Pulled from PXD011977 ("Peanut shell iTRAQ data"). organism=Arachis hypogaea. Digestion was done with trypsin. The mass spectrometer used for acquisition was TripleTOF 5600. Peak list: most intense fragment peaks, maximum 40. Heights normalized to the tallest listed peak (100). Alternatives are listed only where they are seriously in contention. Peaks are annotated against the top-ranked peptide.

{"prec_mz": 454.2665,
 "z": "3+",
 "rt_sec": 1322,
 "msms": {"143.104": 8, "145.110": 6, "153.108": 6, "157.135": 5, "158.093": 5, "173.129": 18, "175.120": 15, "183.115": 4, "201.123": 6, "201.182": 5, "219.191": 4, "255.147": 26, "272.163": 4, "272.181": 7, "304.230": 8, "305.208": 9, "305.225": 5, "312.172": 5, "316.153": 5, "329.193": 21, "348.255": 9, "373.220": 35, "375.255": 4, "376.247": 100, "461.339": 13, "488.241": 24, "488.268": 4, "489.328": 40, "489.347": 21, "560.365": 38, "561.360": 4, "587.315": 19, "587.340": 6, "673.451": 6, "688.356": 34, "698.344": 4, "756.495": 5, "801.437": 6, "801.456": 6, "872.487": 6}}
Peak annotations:
m/z 175.120: y1
m/z 373.220: y3
m/z 488.241: y4
m/z 587.315: y5
m/z 688.356: y6
m/z 801.437: y7
m/z 872.487: y8
m/z 329.193: y9+++
m/z 376.247: b1
m/z 489.328: b2
m/z 560.365: b3
m/z 673.451: b4
m/z 158.093: y1-NH3
m/z 255.147: y2-NH3
m/z 756.495: b5-H2O
m/z 348.255: a1
m/z 461.339: a2
m/z 173.129: internal TV-CO
m/z 201.123: internal TV
m/z 305.208: intact tag
First choice: (+304.21)-AIALTVDTPR
Confidence in the match: firm, 99%
Modified residues: an iTRAQ 8-plex tag on the N-terminus
Formula: C53[13C]7H105N16[15N]O18
Calculated mass: 1359.8029 Da
Precursor mass error: -18.5 ppm
Share of listed intensity explained: 78%
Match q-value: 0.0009
Residues the ladder does not order: T8-P9